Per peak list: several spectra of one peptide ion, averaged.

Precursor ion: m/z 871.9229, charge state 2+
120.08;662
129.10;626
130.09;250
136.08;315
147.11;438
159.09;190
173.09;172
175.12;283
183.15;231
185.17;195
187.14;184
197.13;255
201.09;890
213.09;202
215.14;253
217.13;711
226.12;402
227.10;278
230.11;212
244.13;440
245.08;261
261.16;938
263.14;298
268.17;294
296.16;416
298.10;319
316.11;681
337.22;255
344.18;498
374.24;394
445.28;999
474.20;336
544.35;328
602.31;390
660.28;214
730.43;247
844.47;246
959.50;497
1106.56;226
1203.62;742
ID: Q[Gln->pyro-Glu]LAEDPFN[Deamidated]NWVALNK (probable); else Q[Gln->pyro-Glu]LAEDPFNN[Deamidated]WVALNK (unlikely)
The site of the modification is ambiguous.
Elemental formula: C80H115N19O25
Intensity explained: 74%
Bond coverage: 11 of 14
Stretches of unproven order: Q1-A3, E4-D5
What each peak is under the best match:
120.08	imm. F
129.10	y1-18
130.09	y1-17
147.11	y1
159.09	imm. W
173.09	internal AE-28
197.13	a2
201.09	internal AE
213.09	internal DP
244.13	y2-17
245.08	internal ED
261.16	y2
268.17	a3
296.16	b3
298.10	internal AED-18
316.11	internal AED
374.24	y3
445.28	y4
474.20	internal PFN[Deamidated]N
544.35	y5
602.31	y10^2
660.28	internal PFN[Deamidated]NW
730.43	y6
844.47	y7
959.50	y8
1106.56	y9
1203.62	y10

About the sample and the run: In terms of species, the sample is from Escherichia coli. Precursor fragmentation: HCD.